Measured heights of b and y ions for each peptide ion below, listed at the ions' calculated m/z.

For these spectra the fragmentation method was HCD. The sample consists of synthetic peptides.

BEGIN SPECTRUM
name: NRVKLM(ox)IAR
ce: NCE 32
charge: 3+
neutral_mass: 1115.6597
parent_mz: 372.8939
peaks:
175.119 [49](y(1)) 246.156 [60](y(2)) 249.661 [3](b(4)++) 271.151 [46](b(2))
306.203 [29](b(5)++) 310.183 [3](y(5)++) 359.240 [90](y(3)) 370.220 [32](b(3))
374.231 [7](y(6)++) 379.721 [4](b(6)++) 423.765 [3](y(7)++) 498.315 [100](b(4))
506.276 [31](y(4)) 611.399 [12](b(5)) 619.360 [9](y(5))
END SPECTRUM

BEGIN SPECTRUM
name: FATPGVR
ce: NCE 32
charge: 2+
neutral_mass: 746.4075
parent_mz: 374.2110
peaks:
175.119 [80](y(1)) 214.634 [45](y(4)++) 219.113 [47](b(2)) 265.158 [3](y(5)++)
274.187 [5](y(2)) 320.160 [2](b(3)) 331.209 [27](y(3)) 428.262 [100](y(4))
529.309 [41](y(5)) 600.346 [31](y(6))
END SPECTRUM

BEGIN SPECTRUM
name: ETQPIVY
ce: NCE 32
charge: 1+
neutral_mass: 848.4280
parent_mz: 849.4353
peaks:
182.081 [11](y(1)) 231.098 [18](b(2)) 281.150 [75](y(2)) 359.156 [61](b(3))
456.209 [17](b(4)) 491.286 [100](y(4)) 569.293 [30](b(5)) 668.361 [17](b(6))
END SPECTRUM

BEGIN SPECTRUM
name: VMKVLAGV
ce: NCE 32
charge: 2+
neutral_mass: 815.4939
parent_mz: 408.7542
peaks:
118.086 [82](y(1)) 175.108 [96](y(2)) 231.116 [14](b(2)) 246.145 [25](y(3))
359.211 [47](b(3)) 458.280 [23](b(4)) 571.364 [13](b(5)) 586.392 [100](y(6))
642.401 [9](b(6)) 699.422 [16](b(7)) 717.433 [62](y(7))
END SPECTRUM

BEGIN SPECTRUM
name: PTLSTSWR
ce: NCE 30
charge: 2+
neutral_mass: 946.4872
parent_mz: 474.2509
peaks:
175.119 [28](y(1)) 199.108 [35](b(2)) 312.192 [2](b(3)) 448.230 [7](y(3))
549.278 [14](y(4)) 636.310 [75](y(5)) 749.394 [100](y(6)) 850.442 [94](y(7))
END SPECTRUM

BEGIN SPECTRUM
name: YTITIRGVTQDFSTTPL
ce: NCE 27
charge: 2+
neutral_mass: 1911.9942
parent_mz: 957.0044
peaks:
132.102 [2](y(1)) 229.155 [100](y(2)) 265.118 [6](b(2)) 330.202 [10](y(3))
479.250 [1](b(4)) 624.833 [7](b(11)++) 698.367 [5](b(12)++) 741.883 [3](b(13)++)
748.435 [4](b(6)) 904.525 [7](b(8)) 1005.573 [4](b(9)) 1133.631 [6](b(10))
1248.658 [9](b(11)) 1395.727 [8](b(12)) 1482.759 [6](b(13)) 1583.806 [4](b(14))
1684.854 [14](b(15))
END SPECTRUM

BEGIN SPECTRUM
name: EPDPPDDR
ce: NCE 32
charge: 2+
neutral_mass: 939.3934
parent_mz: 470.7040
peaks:
175.119 [11](y(1)) 251.616 [5](y(4)++) 290.146 [31](y(2)) 300.143 [100](y(5)++)
357.656 [3](y(6)++) 405.173 [13](y(3)) 406.183 [4](y(7)++) 502.226 [75](y(4))
599.278 [78](y(5)) 714.305 [7](y(6))
END SPECTRUM

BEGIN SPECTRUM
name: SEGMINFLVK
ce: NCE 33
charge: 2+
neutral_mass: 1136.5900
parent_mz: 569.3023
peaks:
147.113 [12](y(1)) 217.082 [54](b(2)) 246.181 [11](y(2)) 274.103 [44](b(3))
359.265 [11](y(3)) 405.144 [4](b(4)) 506.334 [11](y(4)) 620.377 [29](y(5))
733.461 [39](y(6)) 864.501 [11](y(7)) 921.523 [100](y(8)) 1050.565 [2](y(9))
END SPECTRUM

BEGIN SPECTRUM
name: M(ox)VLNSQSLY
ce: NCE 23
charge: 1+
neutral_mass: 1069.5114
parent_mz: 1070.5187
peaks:
247.111 [11](b(2)) 360.195 [19](b(3)) 382.197 [2](y(3)) 474.238 [46](b(4))
510.256 [8](y(4)) 561.270 [40](b(5)) 597.288 [10](y(5)) 689.329 [66](b(6))
711.331 [30](y(6)) 776.361 [67](b(7)) 824.415 [35](y(7)) 889.445 [100](b(8))
END SPECTRUM